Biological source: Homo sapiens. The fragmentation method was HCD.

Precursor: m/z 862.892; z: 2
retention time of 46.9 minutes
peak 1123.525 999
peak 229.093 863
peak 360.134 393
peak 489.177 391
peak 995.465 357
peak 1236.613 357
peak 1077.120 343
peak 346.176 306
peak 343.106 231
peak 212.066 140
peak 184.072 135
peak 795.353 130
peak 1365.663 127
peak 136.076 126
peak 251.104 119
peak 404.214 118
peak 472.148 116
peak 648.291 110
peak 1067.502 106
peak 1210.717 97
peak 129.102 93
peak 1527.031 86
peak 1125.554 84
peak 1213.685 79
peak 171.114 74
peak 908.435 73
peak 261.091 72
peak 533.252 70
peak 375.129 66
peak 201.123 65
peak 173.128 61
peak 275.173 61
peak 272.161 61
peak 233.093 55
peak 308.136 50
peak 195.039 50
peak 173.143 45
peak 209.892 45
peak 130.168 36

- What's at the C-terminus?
  Lysine, written K.

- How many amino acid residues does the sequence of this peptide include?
  It has 16 residues.

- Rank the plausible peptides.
  NNMEIGASLFDEEGAK
How sure: 99%

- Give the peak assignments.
  275.17 y3 +GAK; 404.21 y4 +E; 533.25 y5 +E; 648.29 y6 +D; 795.35 y7 +F; 908.44 y8 +L; 995.47 y9 +S; 1123.53 y11 +GA; 1236.61 y12 +I; 1365.66 y13 +E; 229.09 b2 +NN; 360.13 b3 +M; 489.18 b4 +E; 129.10 y1-H2O; 201.12 y2-NH3; 212.07 b2-NH3; 343.11 b3-NH3; 472.15 b4-NH3; 171.11 int. IG; 233.09 int. ME-CO; 261.09 int. ME; 272.16 int. ASL

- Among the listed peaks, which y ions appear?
  y3, y4, y5, y6, y7, y8, y9, y11, y12 and y13.